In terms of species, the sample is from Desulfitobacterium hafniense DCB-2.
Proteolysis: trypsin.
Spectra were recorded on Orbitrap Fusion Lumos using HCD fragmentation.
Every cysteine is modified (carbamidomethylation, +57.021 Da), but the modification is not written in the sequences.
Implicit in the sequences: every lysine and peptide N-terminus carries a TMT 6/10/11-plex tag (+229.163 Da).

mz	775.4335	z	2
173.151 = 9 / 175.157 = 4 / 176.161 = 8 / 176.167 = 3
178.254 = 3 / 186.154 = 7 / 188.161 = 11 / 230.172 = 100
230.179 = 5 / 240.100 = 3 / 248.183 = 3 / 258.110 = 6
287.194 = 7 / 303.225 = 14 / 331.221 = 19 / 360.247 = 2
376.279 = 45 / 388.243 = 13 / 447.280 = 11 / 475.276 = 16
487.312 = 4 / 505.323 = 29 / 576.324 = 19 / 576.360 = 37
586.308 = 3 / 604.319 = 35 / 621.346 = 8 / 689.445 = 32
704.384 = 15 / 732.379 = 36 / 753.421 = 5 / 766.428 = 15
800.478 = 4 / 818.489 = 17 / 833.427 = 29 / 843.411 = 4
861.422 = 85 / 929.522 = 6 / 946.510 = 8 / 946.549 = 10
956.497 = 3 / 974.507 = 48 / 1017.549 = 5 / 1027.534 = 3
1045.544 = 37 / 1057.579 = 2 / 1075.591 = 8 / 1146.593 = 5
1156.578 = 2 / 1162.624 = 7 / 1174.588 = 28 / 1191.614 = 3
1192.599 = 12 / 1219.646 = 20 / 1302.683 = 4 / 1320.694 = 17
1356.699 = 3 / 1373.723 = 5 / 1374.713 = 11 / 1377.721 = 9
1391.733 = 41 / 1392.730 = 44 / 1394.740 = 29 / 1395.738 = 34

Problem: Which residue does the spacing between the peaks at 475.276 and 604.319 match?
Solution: Measured gap 129.043 versus residue mass 129.043: a match to glutamate (E).

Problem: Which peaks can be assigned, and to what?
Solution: 376.279 is y1 | 505.323 is y2 | 576.360 is y3 | 689.445 is y4 | 818.489 is y5 | 946.549 is y6 | 1075.591 is y7 | 1162.624 is y8 | 1219.646 is y9 | 331.221 is b1 | 388.243 is b2 | 475.276 is b3 | 604.319 is b4 | 732.379 is b5 | 861.422 is b6 | 974.507 is b7 | 1045.544 is b8 | 1174.588 is b9 | 487.312 is y2-H2O | 800.478 is y5-H2O | 929.522 is y6-NH3 | 1057.579 is y7-H2O | 586.308 is b4-H2O | 843.411 is b6-H2O | 956.497 is b7-H2O | 1027.534 is b8-H2O | 1156.578 is b9-H2O | 303.225 is a1 | 360.247 is a2 | 447.280 is a3 | 576.324 is a4 | 704.384 is a5 | 833.427 is a6 | 946.510 is a7 | 1017.549 is a8 | 1146.593 is a9 | 766.428 is precursor-H2O++ | 240.100 is int(EQ-H2O) | 258.110 is int(EQ) | 230.172 is whole tag

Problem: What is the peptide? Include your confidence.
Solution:
1) TGSEQELAEK - 0.99

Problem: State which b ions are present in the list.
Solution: b1, b2, b3, b4, b5, b6, b7, b8 and b9.

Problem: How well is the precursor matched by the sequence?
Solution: m/z calculated: 775.4273. Resulting error: +8.0 ppm.

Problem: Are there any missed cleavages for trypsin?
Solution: There are none.